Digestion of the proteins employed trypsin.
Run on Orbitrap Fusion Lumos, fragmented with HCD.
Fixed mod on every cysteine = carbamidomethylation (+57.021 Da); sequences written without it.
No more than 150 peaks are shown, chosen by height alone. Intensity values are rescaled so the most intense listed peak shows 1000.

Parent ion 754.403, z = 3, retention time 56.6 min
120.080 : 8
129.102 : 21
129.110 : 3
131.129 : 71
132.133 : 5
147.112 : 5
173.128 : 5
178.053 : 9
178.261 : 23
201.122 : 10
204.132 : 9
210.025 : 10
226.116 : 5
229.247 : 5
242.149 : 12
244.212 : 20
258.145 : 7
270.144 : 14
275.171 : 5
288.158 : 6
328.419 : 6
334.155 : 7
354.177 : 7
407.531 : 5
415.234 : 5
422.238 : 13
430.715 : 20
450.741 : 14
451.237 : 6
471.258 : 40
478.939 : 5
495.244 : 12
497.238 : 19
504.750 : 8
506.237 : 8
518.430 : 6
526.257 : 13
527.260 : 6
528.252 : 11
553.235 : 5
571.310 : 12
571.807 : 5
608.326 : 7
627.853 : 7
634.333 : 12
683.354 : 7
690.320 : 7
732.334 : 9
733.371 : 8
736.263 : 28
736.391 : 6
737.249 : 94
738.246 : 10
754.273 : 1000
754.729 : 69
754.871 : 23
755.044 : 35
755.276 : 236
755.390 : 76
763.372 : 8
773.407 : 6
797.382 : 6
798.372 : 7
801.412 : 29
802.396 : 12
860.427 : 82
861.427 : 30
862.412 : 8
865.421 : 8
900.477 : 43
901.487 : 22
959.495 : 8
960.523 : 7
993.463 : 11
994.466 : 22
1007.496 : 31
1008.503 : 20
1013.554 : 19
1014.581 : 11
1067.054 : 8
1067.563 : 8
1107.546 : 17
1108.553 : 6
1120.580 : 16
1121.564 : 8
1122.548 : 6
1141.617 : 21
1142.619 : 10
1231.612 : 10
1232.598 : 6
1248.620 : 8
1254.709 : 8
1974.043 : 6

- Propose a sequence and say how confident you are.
  KSQASGIEVIQLFPEKGNMGK
Match probability: 0.99
Close rivals: -

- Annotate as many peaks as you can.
  F immonium 120.08
y1-18 129.10
y1 147.11
y2 204.13
internal SGI 258.15
b4 415.23
y8^2 430.72
b9^2 450.74
y9-18^2 495.24
y5 506.24
internal PEKGN 526.26
internal PEKGN iso1 527.26
b11^2 571.31
b11^2 iso1 571.81
b12^2 627.85
y6 634.33
y7 763.37
a8 773.41
b8 801.41
y8 860.43
y8 iso1 861.43
b9 900.48
b9 iso1 901.49
y18^2 959.50
y9 1007.50
y9 iso1 1008.50
b10 1013.55
y20^2 1067.05
y20^2 iso1 1067.56
y10 1120.58
b11 1141.62
b11 iso1 1142.62
y11-17 1231.61
y11 1248.62
b12 1254.71

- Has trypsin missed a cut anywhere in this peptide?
  Missed sites: 2, after K1 and K16.

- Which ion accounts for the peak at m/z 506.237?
  The peak at m/z 506.237 belongs to y5, i.e. the last 5 residues (GNMGK), charge 1+.

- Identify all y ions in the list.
  y1, y2, y5, y6, y7, y8, y9, y10, y11, y18 and y20.